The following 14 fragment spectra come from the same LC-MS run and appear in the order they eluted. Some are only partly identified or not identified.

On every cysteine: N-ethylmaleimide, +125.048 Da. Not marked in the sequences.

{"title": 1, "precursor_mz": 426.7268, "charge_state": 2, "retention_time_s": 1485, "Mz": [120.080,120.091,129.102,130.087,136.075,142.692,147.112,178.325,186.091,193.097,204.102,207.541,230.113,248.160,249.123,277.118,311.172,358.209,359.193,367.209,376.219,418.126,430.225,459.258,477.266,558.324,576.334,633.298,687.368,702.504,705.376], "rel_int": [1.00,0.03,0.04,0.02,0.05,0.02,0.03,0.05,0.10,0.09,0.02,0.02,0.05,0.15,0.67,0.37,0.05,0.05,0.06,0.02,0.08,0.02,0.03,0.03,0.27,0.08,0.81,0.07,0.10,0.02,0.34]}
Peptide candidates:
1. FEVTQTK - 99%
Modifications: none
Bond coverage: 6 of 6
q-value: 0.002
Measured neutral mass: 851.439 Da
Fragment annotation: 120.080 [imm F] | 576.334 [y5] | 249.123 [a2] | 277.118 [b2] | 705.376 [y6] | 477.266 [y4] | 248.160 [y2] | 687.368 [y6-H2O] | 558.324 [y5-H2O] | 376.219 [y3] | 359.193 [y3-NH3] | 358.209 [y3-H2O] | 230.113 [TQ internal] | 129.102 [y1-H2O] | 459.258 [y4-H2O] | 430.225 [VTQT internal] | 147.112 [y1] | 130.087 [y1-NH3]

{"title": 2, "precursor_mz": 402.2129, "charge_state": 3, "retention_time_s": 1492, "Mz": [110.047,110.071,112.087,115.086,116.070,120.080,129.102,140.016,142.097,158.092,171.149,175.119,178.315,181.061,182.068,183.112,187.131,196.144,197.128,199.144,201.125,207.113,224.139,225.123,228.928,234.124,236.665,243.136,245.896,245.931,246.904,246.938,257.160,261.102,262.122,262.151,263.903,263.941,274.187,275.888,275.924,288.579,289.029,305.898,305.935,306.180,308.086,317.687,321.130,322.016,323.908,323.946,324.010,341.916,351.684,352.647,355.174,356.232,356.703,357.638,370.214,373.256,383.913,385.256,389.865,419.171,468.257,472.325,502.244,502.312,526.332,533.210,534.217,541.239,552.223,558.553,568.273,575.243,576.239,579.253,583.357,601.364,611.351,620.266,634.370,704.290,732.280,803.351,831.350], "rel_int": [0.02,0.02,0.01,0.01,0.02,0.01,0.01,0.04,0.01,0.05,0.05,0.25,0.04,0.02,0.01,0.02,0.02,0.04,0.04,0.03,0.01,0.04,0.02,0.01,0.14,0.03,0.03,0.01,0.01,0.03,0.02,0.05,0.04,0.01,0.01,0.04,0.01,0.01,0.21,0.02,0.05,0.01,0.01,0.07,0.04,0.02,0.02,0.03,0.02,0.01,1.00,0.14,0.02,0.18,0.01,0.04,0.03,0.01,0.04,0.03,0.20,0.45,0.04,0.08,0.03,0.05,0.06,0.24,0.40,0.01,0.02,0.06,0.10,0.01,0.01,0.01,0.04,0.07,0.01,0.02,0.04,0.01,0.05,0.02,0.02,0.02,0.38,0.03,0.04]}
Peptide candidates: unassigned
Measured neutral mass: 1203.617 Da

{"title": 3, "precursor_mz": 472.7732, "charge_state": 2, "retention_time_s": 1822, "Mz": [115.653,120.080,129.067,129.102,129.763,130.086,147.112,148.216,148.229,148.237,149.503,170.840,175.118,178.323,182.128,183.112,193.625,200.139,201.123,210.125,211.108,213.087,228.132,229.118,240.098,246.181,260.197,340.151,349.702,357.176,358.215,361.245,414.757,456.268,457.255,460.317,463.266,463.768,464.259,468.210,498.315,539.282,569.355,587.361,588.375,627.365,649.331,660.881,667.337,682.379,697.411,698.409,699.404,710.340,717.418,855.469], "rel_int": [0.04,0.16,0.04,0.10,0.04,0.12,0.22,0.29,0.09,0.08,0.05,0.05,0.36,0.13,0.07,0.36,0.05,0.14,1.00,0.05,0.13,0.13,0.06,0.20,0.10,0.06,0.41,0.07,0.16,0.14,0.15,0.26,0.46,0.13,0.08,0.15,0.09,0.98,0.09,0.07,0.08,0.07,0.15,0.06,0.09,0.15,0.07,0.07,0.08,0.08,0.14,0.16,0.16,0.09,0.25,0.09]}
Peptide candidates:
1. QVEQVTLK - 95%
Modifications: none
Bond coverage: 6 of 7
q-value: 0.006
Measured neutral mass: 943.532 Da
Fragment annotation: 463.768 [precursor-H2O²⁺] | 260.197 [y2] | 361.245 [y3] | 717.418 [y6] | 147.112 [y1] | 699.404 [y6-H2O] | 460.317 [y4] | 200.139 [a2] | 357.176 [b3] | 211.108 [b2-NH3] | 130.086 [y1-NH3] | 129.102 [y1-H2O] | 464.259 [precursor-NH3²⁺] | 588.375 [y5] | 667.337 [b6-H2O] | 340.151 [b3-NH3] | 468.210 [b4-NH3] | 228.132 [b2] | 210.125 [b2-H2O]

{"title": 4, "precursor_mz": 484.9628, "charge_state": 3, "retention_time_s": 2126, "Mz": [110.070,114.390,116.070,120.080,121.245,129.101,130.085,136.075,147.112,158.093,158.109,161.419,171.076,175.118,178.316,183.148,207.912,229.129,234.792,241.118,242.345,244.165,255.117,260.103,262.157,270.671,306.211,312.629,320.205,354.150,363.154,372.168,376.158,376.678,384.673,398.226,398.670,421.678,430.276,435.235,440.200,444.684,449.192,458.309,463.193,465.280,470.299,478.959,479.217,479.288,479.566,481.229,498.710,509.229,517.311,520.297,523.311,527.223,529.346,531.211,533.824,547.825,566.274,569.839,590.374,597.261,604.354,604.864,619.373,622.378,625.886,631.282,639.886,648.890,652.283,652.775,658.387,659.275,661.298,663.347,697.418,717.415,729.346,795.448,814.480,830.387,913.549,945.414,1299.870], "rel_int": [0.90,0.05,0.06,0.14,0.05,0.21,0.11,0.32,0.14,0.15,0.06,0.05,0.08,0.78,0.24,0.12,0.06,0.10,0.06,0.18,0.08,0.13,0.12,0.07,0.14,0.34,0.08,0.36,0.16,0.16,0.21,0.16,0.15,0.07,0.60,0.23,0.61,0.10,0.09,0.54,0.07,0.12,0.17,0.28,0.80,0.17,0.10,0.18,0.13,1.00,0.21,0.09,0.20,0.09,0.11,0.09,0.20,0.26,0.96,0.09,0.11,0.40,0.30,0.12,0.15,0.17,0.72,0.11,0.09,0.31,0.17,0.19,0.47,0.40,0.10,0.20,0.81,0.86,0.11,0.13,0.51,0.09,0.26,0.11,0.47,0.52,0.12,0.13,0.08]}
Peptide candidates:
1. RINRVPLSSAIAR - 98%
Modifications: none
Bond coverage: 8 of 12
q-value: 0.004
Measured neutral mass: 1451.867 Da
Fragment annotation: 479.288 [precursor-NH3³⁺] | 175.118 [y1] | 639.886 [b12²⁺] | 814.480 [y8] | 648.890 [y12²⁺] | 547.825 [b10²⁺] | 270.671 [b4²⁺] | 622.378 [b5-NH3] | 523.311 [b4-NH3] | 478.959 [precursor-H2O³⁺] | 320.205 [b5²⁺] | 158.093 [y1-NH3] | 262.157 [b4-NH3²⁺] | 913.549 [y9] | 517.311 [y5] | 229.129 [y2-NH3] | 430.276 [y4] | 717.415 [y7]

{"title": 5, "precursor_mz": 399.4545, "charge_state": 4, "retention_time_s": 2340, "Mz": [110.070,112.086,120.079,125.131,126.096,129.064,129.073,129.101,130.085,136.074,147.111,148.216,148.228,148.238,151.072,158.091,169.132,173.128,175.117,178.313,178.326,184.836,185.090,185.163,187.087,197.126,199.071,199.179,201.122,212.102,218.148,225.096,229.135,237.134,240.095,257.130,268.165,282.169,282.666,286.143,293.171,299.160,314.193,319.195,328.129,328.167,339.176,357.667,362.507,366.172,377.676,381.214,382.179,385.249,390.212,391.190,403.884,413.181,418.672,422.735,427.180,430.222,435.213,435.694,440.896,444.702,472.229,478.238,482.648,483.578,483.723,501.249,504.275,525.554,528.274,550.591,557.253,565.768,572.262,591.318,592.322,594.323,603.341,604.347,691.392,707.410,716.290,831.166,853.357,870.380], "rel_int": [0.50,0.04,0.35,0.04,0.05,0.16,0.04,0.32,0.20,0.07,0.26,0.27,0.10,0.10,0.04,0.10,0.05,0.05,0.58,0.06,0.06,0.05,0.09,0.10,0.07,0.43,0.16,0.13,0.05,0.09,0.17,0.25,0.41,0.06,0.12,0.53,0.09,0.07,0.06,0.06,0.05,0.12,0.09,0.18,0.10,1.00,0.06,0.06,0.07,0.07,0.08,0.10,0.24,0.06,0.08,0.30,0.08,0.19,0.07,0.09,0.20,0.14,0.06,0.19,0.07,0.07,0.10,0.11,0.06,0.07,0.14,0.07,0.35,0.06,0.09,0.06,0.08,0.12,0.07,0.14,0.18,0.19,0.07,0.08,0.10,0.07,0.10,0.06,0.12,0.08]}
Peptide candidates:
1. EQQHLDHLFQTAK - 90%
Modifications: none
Bond coverage: 7 of 12
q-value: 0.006
Measured neutral mass: 1593.789 Da
Fragment annotation: 110.070 [imm H] | 120.079 [imm F] | 129.101 [y1-H2O] | 147.111 [y1] | 130.085 [y1-NH3] | 435.694 [b7-H2O²⁺] | 594.323 [y5] | 319.195 [y3] | 218.148 [y2] | 430.222 [y4-NH3] | 565.768 [b9-H2O²⁺] | 240.095 [b2-H2O] | 422.735 [y7²⁺] | 528.274 [y9-NH3²⁺] | 870.380 [b7-H2O] | 403.884 [y10³⁺] | 707.410 [y6] | 501.249 [b8²⁺] | 444.702 [b7²⁺] | 201.122 [y2-NH3]

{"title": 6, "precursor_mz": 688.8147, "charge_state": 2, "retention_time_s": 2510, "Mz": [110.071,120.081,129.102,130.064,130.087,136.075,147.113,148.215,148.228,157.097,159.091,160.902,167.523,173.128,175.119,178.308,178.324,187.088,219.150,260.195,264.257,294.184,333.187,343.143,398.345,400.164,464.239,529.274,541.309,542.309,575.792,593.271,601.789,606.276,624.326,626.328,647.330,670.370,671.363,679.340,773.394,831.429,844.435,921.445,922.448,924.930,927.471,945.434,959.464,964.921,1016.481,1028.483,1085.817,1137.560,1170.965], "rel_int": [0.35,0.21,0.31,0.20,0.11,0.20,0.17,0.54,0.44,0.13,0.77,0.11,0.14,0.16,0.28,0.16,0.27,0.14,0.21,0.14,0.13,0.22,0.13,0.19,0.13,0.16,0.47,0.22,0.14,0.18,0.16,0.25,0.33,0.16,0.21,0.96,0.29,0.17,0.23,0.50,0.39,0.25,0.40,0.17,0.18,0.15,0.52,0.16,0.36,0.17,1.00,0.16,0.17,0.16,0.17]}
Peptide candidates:
1. SSWGDAFPHTGSK - 99%
Modifications: none
Bond coverage: 8 of 12
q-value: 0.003
Protein match: BY PROTMAP: gi|472582658|gb|EMS20336.1| 3-methyl-2-oxobutanoate hydroxymethyltransferase [Rhodosporidium toruloides NP11] gi|647399021|emb|CDR43385.1| RHTO0S08e01156g1_1 [Rhodosporidium toruloides] (FGENESH: predicted gene_5.303, A0A0K3CEB1)
Taxon: Rhodotorula toruloides
Measured neutral mass: 1375.615 Da
Fragment annotation: 1016.481 [y10] | 626.328 [y6] | 159.091 [imm W] | 844.435 [y8] | 773.394 [y7] | 959.464 [y9] | 110.071 [imm H] | 601.789 [y11²⁺] | 129.102 [y1-H2O] | 593.271 [y11-NH3²⁺] | 529.274 [y5] | 120.081 [imm F] | 343.143 [b3-H2O] | 147.113 [y1] | 400.164 [b4-H2O] | 130.087 [y1-NH3]

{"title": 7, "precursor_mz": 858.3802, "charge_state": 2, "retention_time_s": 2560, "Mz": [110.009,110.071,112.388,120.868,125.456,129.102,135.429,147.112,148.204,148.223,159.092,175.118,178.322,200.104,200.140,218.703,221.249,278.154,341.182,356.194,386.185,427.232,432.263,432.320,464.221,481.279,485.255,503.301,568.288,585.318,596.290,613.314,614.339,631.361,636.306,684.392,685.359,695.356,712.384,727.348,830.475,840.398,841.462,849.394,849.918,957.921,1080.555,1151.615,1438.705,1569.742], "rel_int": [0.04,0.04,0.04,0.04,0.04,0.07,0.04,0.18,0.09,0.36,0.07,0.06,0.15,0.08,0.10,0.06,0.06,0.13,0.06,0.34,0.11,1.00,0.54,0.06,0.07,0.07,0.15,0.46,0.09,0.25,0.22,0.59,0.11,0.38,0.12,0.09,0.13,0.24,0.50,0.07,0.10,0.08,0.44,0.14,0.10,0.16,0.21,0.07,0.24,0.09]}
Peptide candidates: no reliable match
Measured neutral mass: 1714.746 Da

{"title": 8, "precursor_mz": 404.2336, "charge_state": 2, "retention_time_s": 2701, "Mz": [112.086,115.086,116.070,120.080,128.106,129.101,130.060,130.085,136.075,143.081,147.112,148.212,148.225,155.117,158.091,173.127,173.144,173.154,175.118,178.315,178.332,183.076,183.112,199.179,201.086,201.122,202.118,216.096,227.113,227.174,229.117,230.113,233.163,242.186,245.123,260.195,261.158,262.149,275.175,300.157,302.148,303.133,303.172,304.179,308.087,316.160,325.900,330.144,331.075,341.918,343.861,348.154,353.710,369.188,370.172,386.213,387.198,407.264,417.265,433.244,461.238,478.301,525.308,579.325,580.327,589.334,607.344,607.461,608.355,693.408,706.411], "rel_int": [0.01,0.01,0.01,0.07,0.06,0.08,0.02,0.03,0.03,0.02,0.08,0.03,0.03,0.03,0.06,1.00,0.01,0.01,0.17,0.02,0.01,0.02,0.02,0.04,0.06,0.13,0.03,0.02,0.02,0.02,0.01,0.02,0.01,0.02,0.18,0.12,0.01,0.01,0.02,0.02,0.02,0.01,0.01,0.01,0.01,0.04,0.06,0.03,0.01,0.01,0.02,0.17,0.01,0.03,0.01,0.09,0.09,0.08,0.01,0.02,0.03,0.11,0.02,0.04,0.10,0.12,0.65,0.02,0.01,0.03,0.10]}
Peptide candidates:
1. TVEAFLK - 95%
Modifications: none
Bond coverage: 6 of 6
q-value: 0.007
Measured neutral mass: 806.453 Da
Fragment annotation: 173.127 [a2] | 607.344 [y5] | 348.154 [EAF internal] | 201.122 [b2] | 589.334 [y5-H2O] | 260.195 [y2] | 478.301 [y4] | 706.411 [y6] | 407.264 [y3] | 147.112 [y1] | 129.101 [y1-H2O] | 120.080 [imm F] | 201.086 [EA internal] | 130.085 [y1-NH3] | 330.144 [EAF-H2O internal] | 461.238 [EAFL internal] | 183.112 [b2-H2O] | 242.186 [y2-H2O] | 300.157 [VEA internal] | 183.076 [EA-H2O internal] | 233.163 [FL-CO internal] | 229.117 [VE internal] | 353.710 [y6²⁺] | 261.158 [FL internal] | 304.179 [y5²⁺]

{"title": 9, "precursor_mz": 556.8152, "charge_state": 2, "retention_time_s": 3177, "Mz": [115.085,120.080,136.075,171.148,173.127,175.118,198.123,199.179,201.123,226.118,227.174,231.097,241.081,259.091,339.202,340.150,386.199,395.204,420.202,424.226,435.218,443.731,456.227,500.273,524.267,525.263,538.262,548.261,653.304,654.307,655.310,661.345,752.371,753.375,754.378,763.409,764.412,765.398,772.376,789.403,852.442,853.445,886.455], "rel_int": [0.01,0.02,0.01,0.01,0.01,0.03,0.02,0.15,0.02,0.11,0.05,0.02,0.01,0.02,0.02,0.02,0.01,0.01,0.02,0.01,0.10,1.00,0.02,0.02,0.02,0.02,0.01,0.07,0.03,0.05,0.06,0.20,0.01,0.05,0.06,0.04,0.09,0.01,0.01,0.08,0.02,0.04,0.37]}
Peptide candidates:
1. LLPQIQNMR - 98%
Modifications: none
Bond coverage: 7 of 8
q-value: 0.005
Measured neutral mass: 1111.616 Da
Fragment annotation: 443.731 [y7²⁺] | 886.455 [y7] | 661.345 [y5] | 199.179 [a2] | 226.118 [PQ internal] | 435.218 [y7-NH3²⁺] | 789.403 [y6] | 548.261 [y4] | 227.174 [b2] | 175.118 [y1] | 500.273 [y8²⁺] | 339.202 [LPQ internal] | 420.202 [y3] | 198.123 [PQ-CO internal] | 772.376 [y6-NH3] | 395.204 [y6²⁺]

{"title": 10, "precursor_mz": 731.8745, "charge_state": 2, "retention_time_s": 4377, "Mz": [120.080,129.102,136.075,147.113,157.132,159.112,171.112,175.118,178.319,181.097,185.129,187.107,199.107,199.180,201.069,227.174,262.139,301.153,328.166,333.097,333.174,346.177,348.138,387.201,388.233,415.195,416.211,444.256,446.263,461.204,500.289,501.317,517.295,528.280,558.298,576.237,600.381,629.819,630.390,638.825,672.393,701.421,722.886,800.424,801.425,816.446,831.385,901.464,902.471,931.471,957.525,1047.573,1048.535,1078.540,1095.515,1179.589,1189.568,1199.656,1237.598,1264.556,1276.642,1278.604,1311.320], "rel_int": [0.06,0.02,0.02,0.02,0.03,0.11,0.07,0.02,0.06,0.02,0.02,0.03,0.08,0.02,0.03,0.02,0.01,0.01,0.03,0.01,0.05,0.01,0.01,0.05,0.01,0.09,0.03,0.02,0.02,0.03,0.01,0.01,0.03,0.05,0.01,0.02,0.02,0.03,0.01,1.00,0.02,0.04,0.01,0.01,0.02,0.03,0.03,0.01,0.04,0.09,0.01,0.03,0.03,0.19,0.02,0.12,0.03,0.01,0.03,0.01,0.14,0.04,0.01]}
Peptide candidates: unknown
Measured neutral mass: 1461.734 Da

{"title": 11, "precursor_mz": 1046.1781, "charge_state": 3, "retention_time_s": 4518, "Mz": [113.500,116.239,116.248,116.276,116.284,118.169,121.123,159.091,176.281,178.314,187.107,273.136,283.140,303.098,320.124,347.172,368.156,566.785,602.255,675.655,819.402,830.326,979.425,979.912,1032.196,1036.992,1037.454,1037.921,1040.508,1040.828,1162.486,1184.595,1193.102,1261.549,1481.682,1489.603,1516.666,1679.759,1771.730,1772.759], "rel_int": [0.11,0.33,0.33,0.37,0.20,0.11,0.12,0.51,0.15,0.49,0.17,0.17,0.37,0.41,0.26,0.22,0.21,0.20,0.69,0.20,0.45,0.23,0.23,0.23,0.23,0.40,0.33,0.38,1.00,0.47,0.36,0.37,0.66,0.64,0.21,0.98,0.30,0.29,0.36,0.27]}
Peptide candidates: no reliable match
Measured neutral mass: 3135.512 Da

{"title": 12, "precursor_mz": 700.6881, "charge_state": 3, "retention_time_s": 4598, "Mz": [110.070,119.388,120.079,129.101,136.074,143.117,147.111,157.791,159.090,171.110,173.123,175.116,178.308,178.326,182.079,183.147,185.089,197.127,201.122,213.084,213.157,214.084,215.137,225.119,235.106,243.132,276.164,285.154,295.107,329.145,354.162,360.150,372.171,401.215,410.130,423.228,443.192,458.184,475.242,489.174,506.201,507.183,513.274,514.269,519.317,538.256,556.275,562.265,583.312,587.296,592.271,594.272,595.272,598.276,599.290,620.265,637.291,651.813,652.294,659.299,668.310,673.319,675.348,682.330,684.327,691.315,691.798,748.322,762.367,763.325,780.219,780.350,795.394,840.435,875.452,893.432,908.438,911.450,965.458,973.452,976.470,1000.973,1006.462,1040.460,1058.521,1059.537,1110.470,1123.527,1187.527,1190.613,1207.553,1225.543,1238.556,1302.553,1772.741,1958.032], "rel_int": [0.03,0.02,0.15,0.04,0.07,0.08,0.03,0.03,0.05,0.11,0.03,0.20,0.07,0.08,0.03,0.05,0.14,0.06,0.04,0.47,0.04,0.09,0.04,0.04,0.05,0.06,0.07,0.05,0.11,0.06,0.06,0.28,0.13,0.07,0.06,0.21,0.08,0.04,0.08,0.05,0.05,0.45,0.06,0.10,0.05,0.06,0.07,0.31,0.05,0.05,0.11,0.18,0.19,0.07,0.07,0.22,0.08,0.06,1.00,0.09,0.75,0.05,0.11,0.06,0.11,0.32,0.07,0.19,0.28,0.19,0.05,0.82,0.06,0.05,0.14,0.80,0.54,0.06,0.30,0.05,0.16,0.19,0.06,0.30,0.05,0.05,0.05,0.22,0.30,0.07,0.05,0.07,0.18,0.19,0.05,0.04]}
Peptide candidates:
1. VANPEYHVDSILSLSWNR - 90%
Modifications: none
Bond coverage: 11 of 17
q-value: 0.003
Measured neutral mass: 2099.042 Da
Fragment annotation: 908.438 [y15²⁺] | 562.265 [y4] | 965.458 [y16²⁺] | 762.367 [y6] | 175.116 [y1] | 1000.973 [y17²⁺] | 875.452 [y7] | 675.348 [y5] | 171.110 [b2] | 475.242 [y3] | 143.117 [a2] | 1190.613 [y10] | 136.074 [imm Y] | 795.394 [y13²⁺] | 1207.553 [b11-H2O] | 587.296 [y10-NH3²⁺] | 159.090 [imm W] | 285.154 [b3] | 110.070 [imm H]

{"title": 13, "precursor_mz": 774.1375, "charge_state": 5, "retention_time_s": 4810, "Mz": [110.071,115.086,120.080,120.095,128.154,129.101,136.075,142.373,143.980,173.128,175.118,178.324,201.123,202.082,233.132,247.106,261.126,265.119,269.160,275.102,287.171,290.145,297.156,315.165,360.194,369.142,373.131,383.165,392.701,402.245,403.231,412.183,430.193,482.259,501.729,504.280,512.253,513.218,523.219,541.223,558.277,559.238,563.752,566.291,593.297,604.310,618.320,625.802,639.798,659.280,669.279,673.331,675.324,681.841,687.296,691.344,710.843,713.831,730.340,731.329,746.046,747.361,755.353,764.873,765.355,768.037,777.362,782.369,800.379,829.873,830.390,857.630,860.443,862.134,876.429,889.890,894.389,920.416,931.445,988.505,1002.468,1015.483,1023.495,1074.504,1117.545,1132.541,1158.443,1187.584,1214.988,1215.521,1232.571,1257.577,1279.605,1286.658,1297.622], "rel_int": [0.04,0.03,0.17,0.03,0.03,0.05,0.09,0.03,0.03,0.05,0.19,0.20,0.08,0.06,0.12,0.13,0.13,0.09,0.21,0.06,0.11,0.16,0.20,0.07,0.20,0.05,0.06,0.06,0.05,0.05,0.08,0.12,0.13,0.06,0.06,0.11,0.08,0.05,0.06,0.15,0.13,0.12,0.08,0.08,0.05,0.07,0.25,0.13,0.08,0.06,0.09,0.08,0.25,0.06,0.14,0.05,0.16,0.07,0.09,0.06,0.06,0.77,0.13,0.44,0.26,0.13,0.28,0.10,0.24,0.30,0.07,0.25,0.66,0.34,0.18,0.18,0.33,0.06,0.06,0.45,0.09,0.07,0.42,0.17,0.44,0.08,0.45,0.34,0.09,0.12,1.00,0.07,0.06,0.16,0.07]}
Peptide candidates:
1. EYEEGTHNDTCAQPHYFADIASFISSHSSSPSAR - 90%
Modifications: only the fixed ones
Bond coverage: 10 of 33
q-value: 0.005
Protein match: AB hydrolase-1 domain-containing protein (FGENESH: predicted gene_16.66, A0A0K3CNH1)
Taxon: Rhodotorula toruloides
Measured neutral mass: 3865.651 Da
Fragment annotation: 1158.443 [b10-H2O] | 1187.584 [y22-H2O²⁺] | 675.324 [y13²⁺] | 175.118 [y1] | 120.080 [imm F] | 710.843 [y14²⁺] | 558.277 [y11²⁺] | 755.353 [y21³⁺] | 136.075 [imm Y] | 265.119 [a2] | 1214.988 [b20-H2O²⁺] | 1002.468 [y10] | 673.331 [y7-H2O] | 1132.541 [y21²⁺] | 1015.483 [y19²⁺] | 604.310 [y6] | 275.102 [b2-H2O] | 931.445 [y25³⁺] | 501.729 [y10²⁺] | 691.344 [y7] | 110.071 [imm H]

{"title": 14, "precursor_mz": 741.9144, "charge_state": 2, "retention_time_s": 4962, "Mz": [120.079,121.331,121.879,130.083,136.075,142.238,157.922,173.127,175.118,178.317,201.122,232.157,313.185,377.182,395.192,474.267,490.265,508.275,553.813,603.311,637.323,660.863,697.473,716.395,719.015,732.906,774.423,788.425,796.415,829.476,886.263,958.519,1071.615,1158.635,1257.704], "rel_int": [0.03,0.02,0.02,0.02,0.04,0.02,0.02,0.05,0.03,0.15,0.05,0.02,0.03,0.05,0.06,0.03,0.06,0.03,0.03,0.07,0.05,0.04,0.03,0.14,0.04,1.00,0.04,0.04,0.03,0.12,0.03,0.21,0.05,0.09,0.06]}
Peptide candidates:
1. QPVSLELLEAVER - 99%
Modifications: none
Bond coverage: 9 of 12
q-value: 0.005
Measured neutral mass: 1481.814 Da
Fragment annotation: 732.906 [precursor-H2O²⁺] | 958.519 [y8] | 716.395 [y6] | 829.476 [y7] | 1158.635 [y10] | 603.311 [y5] | 1257.704 [y11] | 395.192 [b4-NH3] | 637.323 [b6-NH3] | 201.122 [SL internal] | 1071.615 [y9] | 173.127 [SL-CO internal] | 474.267 [y4] | 508.275 [b5-NH3] | 175.118 [y1]

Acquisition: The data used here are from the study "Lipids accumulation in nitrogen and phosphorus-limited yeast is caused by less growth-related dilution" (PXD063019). Species in the dataset: Yarrowia lipolytica and Rhodotorula toruloides. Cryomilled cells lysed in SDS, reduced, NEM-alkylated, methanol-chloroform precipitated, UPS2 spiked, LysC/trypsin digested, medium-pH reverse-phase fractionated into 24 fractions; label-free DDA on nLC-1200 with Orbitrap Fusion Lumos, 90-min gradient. Conditions of this sample: strain: IFO0880; material: cells; method: label-free data-dependent acquisition, Orbitrap Fusion Lumos. For digestion, trypsin was used. Ion dissociation was performed by HCD.